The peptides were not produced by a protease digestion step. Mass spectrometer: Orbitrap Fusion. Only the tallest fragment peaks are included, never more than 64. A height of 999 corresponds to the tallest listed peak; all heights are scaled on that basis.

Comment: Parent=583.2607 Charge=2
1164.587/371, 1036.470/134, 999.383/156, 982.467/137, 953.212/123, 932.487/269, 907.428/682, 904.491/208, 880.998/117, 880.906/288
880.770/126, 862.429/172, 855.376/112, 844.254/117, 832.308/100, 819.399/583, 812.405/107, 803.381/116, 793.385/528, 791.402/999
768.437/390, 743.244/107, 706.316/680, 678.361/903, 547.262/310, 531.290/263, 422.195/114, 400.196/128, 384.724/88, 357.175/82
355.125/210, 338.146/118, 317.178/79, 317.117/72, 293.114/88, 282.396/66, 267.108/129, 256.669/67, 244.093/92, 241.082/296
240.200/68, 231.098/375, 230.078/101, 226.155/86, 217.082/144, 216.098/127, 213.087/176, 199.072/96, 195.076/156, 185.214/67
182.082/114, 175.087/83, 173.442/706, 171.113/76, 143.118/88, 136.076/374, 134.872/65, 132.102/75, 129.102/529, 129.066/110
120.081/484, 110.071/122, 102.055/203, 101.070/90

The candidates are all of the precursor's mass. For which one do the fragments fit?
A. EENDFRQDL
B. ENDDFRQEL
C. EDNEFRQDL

A, sequence EENDFRQDL. Number of matched b and y ions: 6 for A, 3 for B and 4 for C.

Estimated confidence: 0.99
Explained peaks: {"678.36": "y5", "907.43": "y7", "793.39": "y6", "120.08": "immonium F", "231.10": "a2", "547.26": "int DFRQ", "241.08": "b2-H2O", "531.29": "y4", "355.13": "b3-H2O", "102.06": "a1", "1036.47": "y8", "400.20": "int RQD", "101.07": "immonium Q", "357.18": "y3-H2O", "132.10": "y1"}